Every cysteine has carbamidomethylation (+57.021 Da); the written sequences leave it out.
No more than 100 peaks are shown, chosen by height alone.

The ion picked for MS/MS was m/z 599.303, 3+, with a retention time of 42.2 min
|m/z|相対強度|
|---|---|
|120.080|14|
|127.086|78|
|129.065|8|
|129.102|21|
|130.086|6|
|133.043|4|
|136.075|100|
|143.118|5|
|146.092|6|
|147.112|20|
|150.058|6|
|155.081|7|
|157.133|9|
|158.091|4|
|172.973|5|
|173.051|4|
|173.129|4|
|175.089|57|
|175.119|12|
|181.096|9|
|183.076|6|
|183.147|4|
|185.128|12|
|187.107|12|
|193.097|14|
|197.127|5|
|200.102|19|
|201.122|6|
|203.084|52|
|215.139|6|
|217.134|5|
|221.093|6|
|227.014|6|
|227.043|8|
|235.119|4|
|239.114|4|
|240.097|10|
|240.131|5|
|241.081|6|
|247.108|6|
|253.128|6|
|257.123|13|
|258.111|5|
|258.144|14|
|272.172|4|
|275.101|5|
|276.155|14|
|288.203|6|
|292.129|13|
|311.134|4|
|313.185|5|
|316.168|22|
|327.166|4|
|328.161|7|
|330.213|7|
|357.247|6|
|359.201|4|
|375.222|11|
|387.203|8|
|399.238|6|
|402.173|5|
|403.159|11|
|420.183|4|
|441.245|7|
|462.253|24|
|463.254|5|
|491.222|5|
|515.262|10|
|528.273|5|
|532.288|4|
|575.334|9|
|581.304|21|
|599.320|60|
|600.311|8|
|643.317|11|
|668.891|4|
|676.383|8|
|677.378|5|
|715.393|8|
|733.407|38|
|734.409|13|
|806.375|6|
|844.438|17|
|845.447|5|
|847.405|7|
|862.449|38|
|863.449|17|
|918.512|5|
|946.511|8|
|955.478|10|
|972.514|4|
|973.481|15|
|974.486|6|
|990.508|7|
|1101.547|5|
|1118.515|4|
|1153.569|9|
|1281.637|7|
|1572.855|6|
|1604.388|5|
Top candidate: AMLAQQYQEGTLSVEK [99%]
Formula: C77H126N20O27S
Monoisotopic mass: 1794.8822 Da
Matched intensity: 59%
Bonds covered: 14 of 15
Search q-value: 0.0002
Explained peaks: y1 at 147.112, y2 at 276.155, y3 at 375.222, y4 at 462.253, y5 at 575.334, y6 at 676.383, y7 at 733.407, y8 at 862.449, y9 at 990.508, y10 at 1153.569, y11 at 1281.637, b2 at 203.084, b3 at 316.168, b4 at 387.203, b5 at 515.262, b6 at 643.317, b7 at 806.375, y1-H2O at 129.102, y1-NH3 at 130.086, y2-H2O at 258.144, y7-H2O at 715.393, y8-H2O at 844.438, y9-NH3 at 973.481, a2 at 175.089, int. LA-CO at 157.133, int. LS-CO at 173.129, int. LA at 185.128, int. SV at 187.107, int. TL-H2O at 197.127, int. AQ at 200.102, int. LS at 201.122, int. TL at 215.139, int. QQ at 257.123, int. QY at 292.129, int. LAQ at 313.185, int. AQQ at 328.161, int. QQY at 420.183, int. LAQQ at 441.245, int. AQQY at 491.222, Y immonium at 136.075, y4+i at 463.254, y7+i at 734.409, y8-H2O+i at 845.447, y8+i at 863.449, y9-NH3+i at 974.486

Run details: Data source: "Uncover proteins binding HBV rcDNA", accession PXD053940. Species sampled: Homo sapiens. Sample details: strain: HepG2-NTCP-K7; material: cell extract; time: 5 min; extract: streptavidin bead pull-down, urea elution. Cleaved with trypsin. Mass spectrometer Orbitrap Exploris 480, fragmentation HCD.